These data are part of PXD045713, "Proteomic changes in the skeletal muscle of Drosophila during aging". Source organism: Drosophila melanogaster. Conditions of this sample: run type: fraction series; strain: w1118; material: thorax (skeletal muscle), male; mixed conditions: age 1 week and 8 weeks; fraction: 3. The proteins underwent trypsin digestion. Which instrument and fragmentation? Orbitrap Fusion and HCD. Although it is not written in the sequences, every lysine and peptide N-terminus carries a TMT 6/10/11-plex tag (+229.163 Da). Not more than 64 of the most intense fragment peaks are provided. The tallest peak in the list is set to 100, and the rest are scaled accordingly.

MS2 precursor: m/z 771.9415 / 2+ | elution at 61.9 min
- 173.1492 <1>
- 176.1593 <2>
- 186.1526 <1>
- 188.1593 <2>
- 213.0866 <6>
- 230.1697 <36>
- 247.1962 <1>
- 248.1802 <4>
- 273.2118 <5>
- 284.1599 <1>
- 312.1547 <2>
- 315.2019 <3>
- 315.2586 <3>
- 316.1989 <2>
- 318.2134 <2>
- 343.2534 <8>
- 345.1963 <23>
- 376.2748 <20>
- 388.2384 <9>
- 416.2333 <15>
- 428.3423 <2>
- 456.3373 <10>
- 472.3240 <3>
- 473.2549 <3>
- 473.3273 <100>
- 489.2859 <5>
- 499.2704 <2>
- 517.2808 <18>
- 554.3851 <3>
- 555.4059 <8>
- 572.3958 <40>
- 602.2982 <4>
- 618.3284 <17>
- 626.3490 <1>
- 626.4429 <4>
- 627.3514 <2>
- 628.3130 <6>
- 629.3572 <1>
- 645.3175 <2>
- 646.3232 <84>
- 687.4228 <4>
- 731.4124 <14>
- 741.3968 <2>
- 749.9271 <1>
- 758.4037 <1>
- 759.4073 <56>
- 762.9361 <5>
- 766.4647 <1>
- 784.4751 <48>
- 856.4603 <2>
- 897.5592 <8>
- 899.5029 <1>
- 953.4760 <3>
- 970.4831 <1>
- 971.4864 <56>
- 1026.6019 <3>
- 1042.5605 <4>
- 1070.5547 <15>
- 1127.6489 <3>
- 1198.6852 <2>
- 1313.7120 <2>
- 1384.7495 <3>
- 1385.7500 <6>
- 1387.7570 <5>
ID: DATELPDVPK (firm)
Mods: only the fixed ones | Formula: C63[13C]8H117N13[15N]2O22 | Calculated mass: 1541.8707 Da | Explained intensity: 86% | Backbone bonds with an ion: 9 of 9 | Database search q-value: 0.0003 | Order taken from the database: none
Identified fragments:
473.33	y2+
646.32	b4+
971.49	b7+
759.41	b5+
784.48	y5+
572.40	y3+
230.17	whole tag
345.20	b1+
376.27	y1+
517.28	b3+
618.33	a4+
1070.55	b8+
416.23	b2+
731.41	a5+
388.24	a2+
897.56	y6+
628.31	b4-H2O+
213.09	int PD
762.94	prec-H2O++
489.29	a3+
687.42	y4+
1042.56	a8+
554.39	y3-H2O+
1127.65	y8+
953.48	b7-H2O+
1026.60	y7+
312.15	int PDV
499.27	b3-H2O+
1198.69	y9+
741.40	b5-H2O+
856.46	b6+
766.46	y5-H2O+